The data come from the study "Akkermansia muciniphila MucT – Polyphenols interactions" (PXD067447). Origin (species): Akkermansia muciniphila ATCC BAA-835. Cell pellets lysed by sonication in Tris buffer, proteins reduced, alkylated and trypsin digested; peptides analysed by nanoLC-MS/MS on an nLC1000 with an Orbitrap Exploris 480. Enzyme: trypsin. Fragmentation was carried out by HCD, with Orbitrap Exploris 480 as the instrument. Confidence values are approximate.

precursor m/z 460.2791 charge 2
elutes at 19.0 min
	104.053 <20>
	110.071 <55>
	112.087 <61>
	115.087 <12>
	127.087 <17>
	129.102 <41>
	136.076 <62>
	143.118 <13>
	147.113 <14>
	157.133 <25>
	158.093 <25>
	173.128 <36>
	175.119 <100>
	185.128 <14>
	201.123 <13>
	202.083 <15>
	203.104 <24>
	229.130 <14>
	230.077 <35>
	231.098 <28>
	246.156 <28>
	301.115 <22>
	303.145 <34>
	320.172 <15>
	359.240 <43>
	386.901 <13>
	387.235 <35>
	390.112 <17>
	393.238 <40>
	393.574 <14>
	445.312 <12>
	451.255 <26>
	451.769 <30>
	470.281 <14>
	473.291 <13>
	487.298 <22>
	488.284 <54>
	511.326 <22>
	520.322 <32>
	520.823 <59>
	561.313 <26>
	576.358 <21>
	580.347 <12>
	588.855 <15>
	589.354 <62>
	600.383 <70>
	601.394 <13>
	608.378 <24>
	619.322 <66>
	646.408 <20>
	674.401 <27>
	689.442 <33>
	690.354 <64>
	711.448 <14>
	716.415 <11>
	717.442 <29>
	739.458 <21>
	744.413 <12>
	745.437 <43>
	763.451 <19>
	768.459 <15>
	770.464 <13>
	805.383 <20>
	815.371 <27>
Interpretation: YRLQIAR (prob. 99%)
Chemical formula: C41H70N14O10
Calculated monoisotopic mass: 918.5399 Da
Precursor mass error: +4.0 ppm
From protein: Beta-hexosaminidase Amuc_2136 (Amuc_2136, B2UPR7)
Protein positions: 184-190
Organism: Akkermansia muciniphila
Measured neutral mass: 918.544 Da
Peptide ends: one end was not made by the enzyme
Residues whose order the peaks leave open: Y1-R2
Annotated peaks: imm. R-NH3 112.09, imm. Y 136.08, y1-NH3 158.09, y1 175.12, y2-NH3 229.13, y2 246.16, b2-NH3 303.15, b2 320.17, y3 359.24, p-NH3^2 451.77, y4 487.30, b4 561.31, y5 600.38, a5 646.41, b5 674.40, a6 717.44, y6-NH3 739.46, b6 745.44